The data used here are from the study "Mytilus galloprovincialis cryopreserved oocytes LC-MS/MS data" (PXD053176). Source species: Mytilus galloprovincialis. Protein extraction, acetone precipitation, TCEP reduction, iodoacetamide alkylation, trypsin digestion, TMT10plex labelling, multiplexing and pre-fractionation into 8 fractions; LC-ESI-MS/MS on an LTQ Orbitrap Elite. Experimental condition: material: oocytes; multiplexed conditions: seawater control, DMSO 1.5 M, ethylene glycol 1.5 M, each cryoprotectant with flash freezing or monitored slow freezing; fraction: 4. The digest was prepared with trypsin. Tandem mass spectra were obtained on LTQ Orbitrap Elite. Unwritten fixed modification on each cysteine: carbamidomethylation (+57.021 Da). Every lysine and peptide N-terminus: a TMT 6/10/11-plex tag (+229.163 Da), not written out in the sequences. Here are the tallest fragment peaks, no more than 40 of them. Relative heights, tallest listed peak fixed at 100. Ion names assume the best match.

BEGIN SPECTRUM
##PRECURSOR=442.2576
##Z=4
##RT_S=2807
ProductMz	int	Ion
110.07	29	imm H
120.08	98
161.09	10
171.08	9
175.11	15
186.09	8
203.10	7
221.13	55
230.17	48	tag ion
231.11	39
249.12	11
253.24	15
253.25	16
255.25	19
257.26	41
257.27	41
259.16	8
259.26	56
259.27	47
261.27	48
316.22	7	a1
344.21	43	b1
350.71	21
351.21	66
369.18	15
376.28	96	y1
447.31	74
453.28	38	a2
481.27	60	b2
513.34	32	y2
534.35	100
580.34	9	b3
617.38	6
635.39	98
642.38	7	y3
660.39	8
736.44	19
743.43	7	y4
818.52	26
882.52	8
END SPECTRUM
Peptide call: NHVITTQTEHK, 90%
Elemental formula: C71[13C]8H130N20[15N]2O23; Precursor mass error: +7.0 ppm; Intensity explained: 28%; Bonds covered: 7 of 10; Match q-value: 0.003; From protein: Cysteine desulfurase (MGAL_10B085461, A0A8B6GZT3); Residues: 149-159; Taxon: Mytilus galloprovincialis; Order not shown by the fragments: I4-Q7